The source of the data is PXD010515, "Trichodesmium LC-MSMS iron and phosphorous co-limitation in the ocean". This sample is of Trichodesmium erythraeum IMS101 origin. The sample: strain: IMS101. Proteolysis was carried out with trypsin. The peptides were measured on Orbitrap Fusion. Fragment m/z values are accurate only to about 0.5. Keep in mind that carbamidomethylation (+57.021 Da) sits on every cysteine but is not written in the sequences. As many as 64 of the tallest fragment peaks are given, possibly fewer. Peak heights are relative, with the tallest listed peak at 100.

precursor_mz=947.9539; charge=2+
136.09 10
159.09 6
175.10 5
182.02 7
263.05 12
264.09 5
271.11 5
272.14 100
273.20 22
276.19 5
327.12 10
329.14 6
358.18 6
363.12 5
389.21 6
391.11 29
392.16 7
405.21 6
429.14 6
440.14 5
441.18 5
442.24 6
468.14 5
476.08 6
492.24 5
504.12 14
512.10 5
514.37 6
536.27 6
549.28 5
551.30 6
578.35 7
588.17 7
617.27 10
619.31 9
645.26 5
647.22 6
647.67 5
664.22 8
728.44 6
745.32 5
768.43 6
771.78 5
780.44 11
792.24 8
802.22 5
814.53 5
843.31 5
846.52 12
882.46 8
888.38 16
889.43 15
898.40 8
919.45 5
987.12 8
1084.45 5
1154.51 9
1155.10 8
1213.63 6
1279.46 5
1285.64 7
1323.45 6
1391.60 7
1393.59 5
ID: DM[Oxidation]QIIFQDPFGSLDPR
ID confidence: probable, 90%
Molecular formula: C84H127N21O27S; Calculated monoisotopic mass: 1893.8931 Da; Precursor error: +0.1 ppm; Matched intensity: 35%; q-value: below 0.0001; Residues the ladder does not order: D1-M2, F6-D8, P9-D14
Fragment matches:
136.09 10 ?
159.09 6 ?
175.10 5 y1
182.02 7 ?
263.05 12 b2
264.09 5 ?
271.11 5 ?
272.14 100 y2
273.20 22 ?
276.19 5 ?
327.12 10 ?
329.14 6 ?
358.18 6 ?
363.12 5 a3
389.21 6 ?
391.11 29 b3
392.16 7 b3 13C
405.21 6 ?
429.14 6 ?
440.14 5 ?
441.18 5 ?
442.24 6 ?
468.14 5 ?
476.08 6 ?
492.24 5 ?
504.12 14 b4
512.10 5 ?
514.37 6 ?
536.27 6 ?
549.28 5 ?
551.30 6 ?
578.35 7 ?
588.17 7 ?
617.27 10 b5
619.31 9 ?
645.26 5 ?
647.22 6 ?
647.67 5 ?
664.22 8 ?
728.44 6 ?
745.32 5 ?
768.43 6 ?
771.78 5 ?
780.44 11 ?
792.24 8 ?
802.22 5 ?
814.53 5 ?
843.31 5 ?
846.52 12 ?
882.46 8 ?
888.38 16 y8
889.43 15 ?
898.40 8 ?
919.45 5 ?
987.12 8 ?
1084.45 5 ?
1154.51 9 ?
1155.10 8 ?
1213.63 6 ?
1279.46 5 ?
1285.64 7 ?
1323.45 6 ?
1391.60 7 y12
1393.59 5 ?